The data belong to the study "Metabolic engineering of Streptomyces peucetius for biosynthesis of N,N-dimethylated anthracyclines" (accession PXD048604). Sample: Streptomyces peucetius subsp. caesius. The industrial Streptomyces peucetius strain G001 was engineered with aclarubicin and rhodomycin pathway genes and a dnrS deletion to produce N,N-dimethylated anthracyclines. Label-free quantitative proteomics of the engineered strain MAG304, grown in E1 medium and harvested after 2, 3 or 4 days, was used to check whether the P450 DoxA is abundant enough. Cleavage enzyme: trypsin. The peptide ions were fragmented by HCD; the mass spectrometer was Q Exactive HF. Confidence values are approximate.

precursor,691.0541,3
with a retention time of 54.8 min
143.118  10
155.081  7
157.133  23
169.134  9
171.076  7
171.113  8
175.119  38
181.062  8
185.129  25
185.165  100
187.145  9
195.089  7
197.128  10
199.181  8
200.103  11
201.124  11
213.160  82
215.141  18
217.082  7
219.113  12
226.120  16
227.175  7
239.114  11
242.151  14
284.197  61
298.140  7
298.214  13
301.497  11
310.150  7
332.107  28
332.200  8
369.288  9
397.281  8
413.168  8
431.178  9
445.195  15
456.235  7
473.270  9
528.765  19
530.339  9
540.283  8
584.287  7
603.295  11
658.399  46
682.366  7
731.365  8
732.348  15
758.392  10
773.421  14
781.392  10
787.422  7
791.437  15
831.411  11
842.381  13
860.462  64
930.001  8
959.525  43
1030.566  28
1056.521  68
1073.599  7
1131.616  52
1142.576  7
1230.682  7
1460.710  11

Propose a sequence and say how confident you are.
LVALLTDDVTAVSDGAGLGKR
P(correct): 0.99

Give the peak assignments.
185.165 is a2, 213.160 is b2, 860.462 is y9, 284.197 is b3, 1131.616 is y12, 658.399 is y7, 959.525 is y10, 175.119 is y1, 1030.566 is y11, 332.107 is internal-TDD, 185.129 is internal-AL, 157.133 is internal-AL-CO, 215.141 is internal-LT, 445.195 is internal-LTDD, 773.421 is y8, 242.151 is internal-AGL, 298.214 is internal-ALL, 1460.710 is y15, 201.124 is internal-VT, 143.118 is internal-VA-CO, 781.392 is y16++, 197.128 is internal-LT-H2O, 431.178 is internal-TDDV, 369.288 is a4, 530.339 is y5, 187.145 is internal-LT-CO, 199.181 is internal-LL-CO, 171.113 is internal-VA, 930.001 is y19++, 397.281 is b4, 227.175 is internal-LL, 1230.682 is y13, 217.082 is internal-TD
Apparently also in the isolation window: GGDDTLFALQPGAVEFGSHR, charge 3, m/z 692.01; its peaks: 456.235 is y4, 732.348 is y6, 831.411 is y7, 1056.521 is y10